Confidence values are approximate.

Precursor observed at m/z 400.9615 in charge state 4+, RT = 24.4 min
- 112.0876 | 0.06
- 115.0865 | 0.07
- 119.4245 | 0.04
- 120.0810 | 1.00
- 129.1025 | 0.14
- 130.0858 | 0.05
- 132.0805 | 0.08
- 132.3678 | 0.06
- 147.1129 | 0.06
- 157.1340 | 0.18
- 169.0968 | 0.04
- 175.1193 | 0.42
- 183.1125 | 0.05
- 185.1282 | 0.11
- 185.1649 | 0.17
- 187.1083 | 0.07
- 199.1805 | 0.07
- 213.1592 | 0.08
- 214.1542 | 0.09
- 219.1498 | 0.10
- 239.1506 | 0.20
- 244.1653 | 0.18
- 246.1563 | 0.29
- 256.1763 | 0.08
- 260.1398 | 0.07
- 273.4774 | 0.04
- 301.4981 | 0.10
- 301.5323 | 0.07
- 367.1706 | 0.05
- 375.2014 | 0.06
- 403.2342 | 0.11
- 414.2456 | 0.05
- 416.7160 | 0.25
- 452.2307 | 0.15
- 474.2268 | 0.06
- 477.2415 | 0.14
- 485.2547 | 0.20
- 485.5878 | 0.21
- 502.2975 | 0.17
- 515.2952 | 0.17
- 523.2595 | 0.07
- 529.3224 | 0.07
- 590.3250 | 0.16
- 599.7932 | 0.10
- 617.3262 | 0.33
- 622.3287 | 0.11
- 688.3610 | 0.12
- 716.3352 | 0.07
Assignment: FVRPGPDVSRDEAR, confident
PTMs: none
Elemental formula: C68H109N23O22
Monoisotopic mass: 1599.8118 Da
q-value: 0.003
Observed mass: 1599.817 Da
Matched peaks: 112.0876 = R-NH3 immonium; 120.0810 = F immonium; 169.0968 = int(VS-H2O); 175.1193 = y1; 187.1083 = int(VS); 219.1498 = a2; 246.1563 = y2; 256.1763 = int(VR); 375.2014 = y3; 416.7160 = y7(2+); 452.2307 = y12(3+); 474.2268 = y8(2+); 485.2547 = y13(3+); 485.5878 = y13(3+)+i; 599.7932 = y11(2+); 716.3352 = y6-NH3

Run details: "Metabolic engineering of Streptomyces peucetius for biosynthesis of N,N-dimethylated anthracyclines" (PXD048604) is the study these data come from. The specimen is from Streptomyces peucetius subsp. caesius. Proteins were proteolysed with trypsin. Peptides were fragmented with HCD and the spectra were recorded on Q Exactive HF.